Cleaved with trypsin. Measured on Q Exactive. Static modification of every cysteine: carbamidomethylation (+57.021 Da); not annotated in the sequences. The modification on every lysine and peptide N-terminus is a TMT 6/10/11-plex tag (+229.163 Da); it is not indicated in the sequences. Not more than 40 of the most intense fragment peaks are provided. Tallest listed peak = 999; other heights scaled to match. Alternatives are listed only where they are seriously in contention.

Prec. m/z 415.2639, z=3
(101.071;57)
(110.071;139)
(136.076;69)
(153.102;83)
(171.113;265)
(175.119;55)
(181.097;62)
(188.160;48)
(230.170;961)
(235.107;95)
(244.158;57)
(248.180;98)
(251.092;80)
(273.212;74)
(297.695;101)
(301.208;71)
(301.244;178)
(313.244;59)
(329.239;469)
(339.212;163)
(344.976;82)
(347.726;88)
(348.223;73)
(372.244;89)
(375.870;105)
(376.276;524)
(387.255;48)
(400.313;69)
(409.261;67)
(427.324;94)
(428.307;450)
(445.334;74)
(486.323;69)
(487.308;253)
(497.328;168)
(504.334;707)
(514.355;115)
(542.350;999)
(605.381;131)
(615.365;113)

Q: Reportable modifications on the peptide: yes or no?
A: No, there is none to report.

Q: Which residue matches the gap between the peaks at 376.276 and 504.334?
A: Gap 128.058: glutamine (Q), residue mass 128.059.

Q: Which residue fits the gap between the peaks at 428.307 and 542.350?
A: The gap equals 114.043 and corresponds to asparagine (N), which has a residue mass of 114.043.

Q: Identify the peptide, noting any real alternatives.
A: {"VVNPTQK": "99%"}

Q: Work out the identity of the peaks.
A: 376.276 -> y1 +K | 504.334 -> y2 +Q | 605.381 -> y3 +T | 329.239 -> b1 +V | 428.307 -> b2 +V | 542.350 -> b3 +N | 486.323 -> y2-18 | 487.308 -> y2-17 | 244.158 -> y2-17^2+ | 301.244 -> a1 | 400.313 -> a2 | 514.355 -> a3 | 409.261 -> precursor-18^3+ | 101.071 -> imm Q | 230.170 -> whole tag

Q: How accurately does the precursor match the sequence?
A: Calculated m/z 415.2640 implies an error of -0.2 ppm.

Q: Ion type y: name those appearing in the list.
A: y1, y2 and y3.

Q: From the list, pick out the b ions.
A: b1, b2 and b3.

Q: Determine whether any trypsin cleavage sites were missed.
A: None present.